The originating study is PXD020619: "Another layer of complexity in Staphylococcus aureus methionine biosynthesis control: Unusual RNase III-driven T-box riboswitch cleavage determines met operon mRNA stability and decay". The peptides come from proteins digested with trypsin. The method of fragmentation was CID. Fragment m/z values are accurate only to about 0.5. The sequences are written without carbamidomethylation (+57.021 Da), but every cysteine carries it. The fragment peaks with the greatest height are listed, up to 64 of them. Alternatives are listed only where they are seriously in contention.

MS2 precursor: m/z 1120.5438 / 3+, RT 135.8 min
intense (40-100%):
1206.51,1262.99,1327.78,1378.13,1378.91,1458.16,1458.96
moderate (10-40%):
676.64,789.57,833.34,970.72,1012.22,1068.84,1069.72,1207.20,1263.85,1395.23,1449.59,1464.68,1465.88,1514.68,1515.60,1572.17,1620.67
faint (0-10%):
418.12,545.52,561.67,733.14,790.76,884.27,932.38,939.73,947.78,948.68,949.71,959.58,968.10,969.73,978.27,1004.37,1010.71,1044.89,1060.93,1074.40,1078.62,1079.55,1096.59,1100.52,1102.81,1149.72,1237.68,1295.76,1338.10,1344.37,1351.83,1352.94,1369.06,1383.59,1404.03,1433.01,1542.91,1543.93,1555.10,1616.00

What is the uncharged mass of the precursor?
In daltons, 3358.610, from (m/z − 1.00728) × 3.

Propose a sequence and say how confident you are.
1. MSNLCTEIFQLQETSIINDYGIEDEIKR (prob. 0.99)

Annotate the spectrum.
y4: 545.52
y11(2+): 676.64
y12(2+): 733.14
y6: 789.57
y6 iso1: 790.76
y14(2+): 833.34
y8: 959.58
y17(2+): 1012.22
y18(2+): 1068.84
b9-18: 1078.62
b9: 1096.59
y20(2+): 1206.51
y10: 1237.68
y21(2+): 1262.99
y11: 1351.83
y11 iso1: 1352.94
y23(2+): 1378.13
y24(2+): 1458.16
y12: 1464.68
y25(2+): 1514.68

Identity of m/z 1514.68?
m/z 1514.68 is identified as y25(2+), representing the last 25 residues (LCTEIFQLQETSIINDYGIEDEIKR), charge 2+.

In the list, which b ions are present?
b9.

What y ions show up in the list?
y4, y6, y8, y10, y11, y12, y14, y17, y18, y20, y21, y23, y24 and y25.